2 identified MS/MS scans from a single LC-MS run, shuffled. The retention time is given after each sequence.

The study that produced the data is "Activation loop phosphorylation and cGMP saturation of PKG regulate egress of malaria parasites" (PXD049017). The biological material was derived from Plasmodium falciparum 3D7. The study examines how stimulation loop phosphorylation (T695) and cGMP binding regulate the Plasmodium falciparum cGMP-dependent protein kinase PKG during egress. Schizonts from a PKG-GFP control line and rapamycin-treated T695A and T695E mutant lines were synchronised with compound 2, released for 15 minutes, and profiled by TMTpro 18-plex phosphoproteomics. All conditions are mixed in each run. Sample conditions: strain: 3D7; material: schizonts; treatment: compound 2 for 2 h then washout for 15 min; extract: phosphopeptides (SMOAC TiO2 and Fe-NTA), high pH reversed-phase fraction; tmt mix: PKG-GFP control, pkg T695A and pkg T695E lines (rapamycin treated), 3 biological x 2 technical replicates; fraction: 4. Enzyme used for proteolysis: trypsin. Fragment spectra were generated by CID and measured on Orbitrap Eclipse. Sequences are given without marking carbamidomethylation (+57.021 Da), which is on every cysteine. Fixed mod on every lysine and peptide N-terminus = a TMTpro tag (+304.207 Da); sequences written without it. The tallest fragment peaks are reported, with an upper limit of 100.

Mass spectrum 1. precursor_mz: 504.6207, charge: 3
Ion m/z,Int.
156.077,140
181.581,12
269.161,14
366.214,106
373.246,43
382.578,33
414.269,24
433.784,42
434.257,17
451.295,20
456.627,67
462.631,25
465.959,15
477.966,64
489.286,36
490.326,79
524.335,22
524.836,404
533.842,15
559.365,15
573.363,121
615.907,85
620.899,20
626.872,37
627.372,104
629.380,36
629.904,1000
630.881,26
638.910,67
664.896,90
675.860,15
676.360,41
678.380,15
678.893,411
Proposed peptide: EKIS[+79.9663]PLH
Confidence: 99%
What each peak is: 156.077 y1, 269.161 y2, 366.214 y3, 433.784 b2++, 434.257 b1, 490.326 b3++, 524.836 b4-H3PO4++, 573.363 b5-H3PO4++, 629.904 b6-H3PO4++, 678.893 b6++
RT: 55.2 min

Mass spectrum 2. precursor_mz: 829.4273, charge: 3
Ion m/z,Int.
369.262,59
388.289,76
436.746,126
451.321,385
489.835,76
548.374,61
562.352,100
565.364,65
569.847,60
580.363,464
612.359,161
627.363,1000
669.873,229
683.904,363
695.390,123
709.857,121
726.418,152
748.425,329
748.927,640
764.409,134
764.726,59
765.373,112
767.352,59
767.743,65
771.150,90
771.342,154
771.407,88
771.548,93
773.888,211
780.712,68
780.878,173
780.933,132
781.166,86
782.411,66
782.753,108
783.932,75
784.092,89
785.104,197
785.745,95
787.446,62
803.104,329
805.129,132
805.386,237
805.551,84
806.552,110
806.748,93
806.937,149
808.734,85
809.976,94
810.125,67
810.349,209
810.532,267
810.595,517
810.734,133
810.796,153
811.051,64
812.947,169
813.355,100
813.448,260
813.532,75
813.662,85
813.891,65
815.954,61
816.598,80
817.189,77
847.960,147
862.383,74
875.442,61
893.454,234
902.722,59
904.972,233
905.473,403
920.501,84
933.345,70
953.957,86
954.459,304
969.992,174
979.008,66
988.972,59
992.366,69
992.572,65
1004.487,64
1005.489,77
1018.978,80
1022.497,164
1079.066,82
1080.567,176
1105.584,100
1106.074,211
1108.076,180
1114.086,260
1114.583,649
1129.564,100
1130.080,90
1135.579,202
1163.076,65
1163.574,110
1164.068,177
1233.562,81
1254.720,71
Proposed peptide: KIQCDIEES[+79.9663]DEK
Confidence: 99%
What each peak is: 369.262 b1++, 451.321 y1, 489.835 b3++, 562.352 y2-H2O, 569.847 b4++, 580.363 y2, 627.363 b5++, 683.904 b6++, 695.390 y3, 748.425 b7++, 764.409 y4-H3PO4, 812.947 b8++, 813.448 b8++ isotope, 862.383 y4, 893.454 y5-H3PO4, 904.972 b10-H3PO4++, 905.473 b10-H3PO4++ isotope, 953.957 b10++, 1022.497 y6-H3PO4, 1135.579 y7-H3PO4, 1233.562 y7
RT: 74.3 min